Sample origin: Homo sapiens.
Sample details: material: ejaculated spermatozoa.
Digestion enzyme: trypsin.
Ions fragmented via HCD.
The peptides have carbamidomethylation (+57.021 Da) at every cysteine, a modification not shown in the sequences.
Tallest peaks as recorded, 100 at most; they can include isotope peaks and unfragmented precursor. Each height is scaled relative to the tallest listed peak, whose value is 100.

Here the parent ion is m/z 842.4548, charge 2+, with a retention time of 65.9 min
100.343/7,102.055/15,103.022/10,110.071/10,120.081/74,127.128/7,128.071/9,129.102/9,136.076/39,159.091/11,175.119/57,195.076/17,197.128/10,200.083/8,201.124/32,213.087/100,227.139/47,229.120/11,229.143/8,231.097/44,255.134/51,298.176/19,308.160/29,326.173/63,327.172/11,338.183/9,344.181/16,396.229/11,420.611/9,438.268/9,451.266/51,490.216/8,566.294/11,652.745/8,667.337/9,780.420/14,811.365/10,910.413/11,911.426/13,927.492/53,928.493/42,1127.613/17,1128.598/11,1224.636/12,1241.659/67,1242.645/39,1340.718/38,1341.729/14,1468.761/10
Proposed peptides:
1. (+42.01)-STLVNSLFLTDLYR [99%]
Modified residues: acetylation on the N-terminus
Calculated monoisotopic mass: 1682.8879 Da
Mass error: +4.2 ppm
Protein match: Septin-4 (SEPTIN4, O43236)
Protein's organism: Homo sapiens
Neutral mass: 1682.895 Da
Peaks accounted for:
213.087	b2-H2O
120.081	Imm-F
1241.659	y10
326.173	b3-H2O
175.119	y1
927.492	y7
451.266	y3
231.097	b2
928.493	y7 iso1
136.076	Imm-Y
1340.718	y11
201.124	SL internal
1127.613	y9
344.181	b3
102.055	a1
1341.729	y11 iso1
780.420	y6
1224.636	y10-NH3
229.120	DL internal
566.294	y4
338.183	y2
667.337	y5